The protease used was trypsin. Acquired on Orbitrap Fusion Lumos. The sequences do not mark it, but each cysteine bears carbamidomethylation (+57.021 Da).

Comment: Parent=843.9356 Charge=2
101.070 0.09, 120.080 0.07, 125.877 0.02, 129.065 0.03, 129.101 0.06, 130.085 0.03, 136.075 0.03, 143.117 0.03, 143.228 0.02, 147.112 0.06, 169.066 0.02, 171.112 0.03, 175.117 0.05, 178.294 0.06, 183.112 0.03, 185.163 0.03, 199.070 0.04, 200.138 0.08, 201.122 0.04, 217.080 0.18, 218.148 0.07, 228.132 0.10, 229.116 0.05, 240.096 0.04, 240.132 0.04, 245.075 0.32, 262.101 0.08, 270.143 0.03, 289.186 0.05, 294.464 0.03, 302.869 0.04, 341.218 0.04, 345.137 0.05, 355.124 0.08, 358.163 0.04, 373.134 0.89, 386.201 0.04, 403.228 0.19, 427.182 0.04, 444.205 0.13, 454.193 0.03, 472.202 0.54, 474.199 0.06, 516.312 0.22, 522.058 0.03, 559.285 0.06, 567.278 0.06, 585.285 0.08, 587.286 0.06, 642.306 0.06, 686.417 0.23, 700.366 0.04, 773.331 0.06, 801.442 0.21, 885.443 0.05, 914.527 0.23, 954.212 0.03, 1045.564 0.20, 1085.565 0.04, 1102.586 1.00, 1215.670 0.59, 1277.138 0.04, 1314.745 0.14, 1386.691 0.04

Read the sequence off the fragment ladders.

The neutral mass calculated from the precursor m/z 843.9356 and charge 2+ is 1685.857 Da.

Starting from water plus a proton (19.018), the y series reads from the C-terminus:
y1 147.112: +128.094 = K
y2 218.148: +71.036 = A
y3 289.186: +71.038 = A
y4 403.228: +114.042 = N
y5 516.312: +113.084 = L/I
y7 686.417: +170.105 = tentatively A + V, or G + L/I, order unknown
y8 801.442: +115.025 = D
y9 914.527: +113.085 = L/I
y10 1045.564: +131.037 = M
y11 1102.586: +57.022 = G
y12 1215.670: +113.084 = L/I
y13 1314.745: +99.075 = V
Intact peptide (MH+) less the final y ion: 372.12 = a stretch of undetermined residues

Reading the b ions from the N-terminus, with a proton (1.007) as the start:
b2 245.075: +244.068 = tentatively D + E, order unknown
b3 373.134: +128.059 = Q
b4 472.202: +99.068 = V
b5 585.285: +113.083 = L/I
b6 642.306: +57.021 = G

The steps fix (244.068 Da)QVLGMLD(170.105 Da)LNAAK, where a mass stands for residues that they leave open. Read L as L or I.

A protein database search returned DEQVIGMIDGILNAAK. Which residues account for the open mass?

244.068: DE, 244.070 by calculation
170.105: GI, 170.106 by calculation
Calculated mass 1685.866 Da; observed 1685.857 Da.

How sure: very high
Assigned peaks: y1 (147.11), y2 (218.15), y3 (289.19), y4 (403.23), y5 (516.31), y7 (686.42), y8 (801.44), y9 (914.53), y10 (1045.56), y11 (1102.59), y12 (1215.67), y13 (1314.75), b2 (245.08), b3 (373.13), b4 (472.20), b5 (585.29), b6 (642.31), y1-H2O (129.10), y1-NH3 (130.09), y2-H2O (200.14), y2-NH3 (201.12), y4-NH3 (386.20), y11-NH3 (1085.57), b3-H2O (355.12), b4-H2O (454.19), b5-H2O (567.28), a2 (217.08), a3 (345.14), a4 (444.21), int(IG-CO) (143.12), int(IG) (171.11), int(QV) (228.13), int(ID) (229.12), int(QVI) (341.22), Imm-Q (101.07)